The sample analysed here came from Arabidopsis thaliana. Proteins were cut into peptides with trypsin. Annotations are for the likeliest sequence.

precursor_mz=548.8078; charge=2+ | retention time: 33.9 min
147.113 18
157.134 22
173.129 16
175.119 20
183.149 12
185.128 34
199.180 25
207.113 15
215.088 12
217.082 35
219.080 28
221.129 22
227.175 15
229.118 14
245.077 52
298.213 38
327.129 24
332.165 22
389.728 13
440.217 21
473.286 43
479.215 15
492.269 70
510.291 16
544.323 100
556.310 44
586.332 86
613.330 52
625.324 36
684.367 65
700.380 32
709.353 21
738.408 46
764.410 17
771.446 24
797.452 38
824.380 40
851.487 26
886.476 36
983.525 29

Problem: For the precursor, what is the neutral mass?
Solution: 1095.601 Da, the result of (m/z minus 1.00728) times 2.

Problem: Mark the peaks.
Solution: 175.12 is y1; 473.29 is y5; 544.32 is y6; 771.45 is y8; 886.48 is y9; 983.53 is y10; 492.27 is y10++; 440.22 is b4; 183.15 is a2; 327.13 is int(PDN)

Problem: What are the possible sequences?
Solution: LPDNLAGLAGR
Confidence: 0.99
Close rivals: nothing close
Probable second peptide in the scan: ALLLAGPPGTGK, charge 2, m/z 547.83; its peaks: 147.11 is y1; 185.13 is b2; 298.21 is b3; 556.31 is y6; 613.33 is y7; 684.37 is y8; 797.45 is y9